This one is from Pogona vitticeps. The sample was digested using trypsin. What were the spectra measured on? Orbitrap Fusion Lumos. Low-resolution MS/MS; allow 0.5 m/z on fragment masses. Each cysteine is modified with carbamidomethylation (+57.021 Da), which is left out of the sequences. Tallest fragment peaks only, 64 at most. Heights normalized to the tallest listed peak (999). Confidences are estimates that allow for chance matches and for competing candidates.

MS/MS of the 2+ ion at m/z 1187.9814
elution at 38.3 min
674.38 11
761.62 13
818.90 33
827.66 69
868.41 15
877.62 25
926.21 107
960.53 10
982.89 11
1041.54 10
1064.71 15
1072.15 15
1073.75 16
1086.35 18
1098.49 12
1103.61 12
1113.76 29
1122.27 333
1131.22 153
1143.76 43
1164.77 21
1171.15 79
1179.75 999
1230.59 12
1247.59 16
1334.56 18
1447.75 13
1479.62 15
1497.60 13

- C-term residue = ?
  N = asparagine.

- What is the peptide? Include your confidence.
  SQGGYNDRYSSGGSYRDNYDN
Estimated probability: 0.99
Other contenders: none

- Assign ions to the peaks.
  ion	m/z
y14^2+	827.66
b17^2+	926.21
b20^2+	1122.27

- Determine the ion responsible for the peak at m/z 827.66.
  Identity of m/z 827.66: y14^2+ - the last 14 residues (RYSSGGSYRDNYDN), charge 2+.

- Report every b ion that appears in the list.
  b17 and b20.

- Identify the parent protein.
  RNA-binding protein 3 (LOC110081131, A0A6J0TXJ0), residues 132 to 152.

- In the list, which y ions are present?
  y14.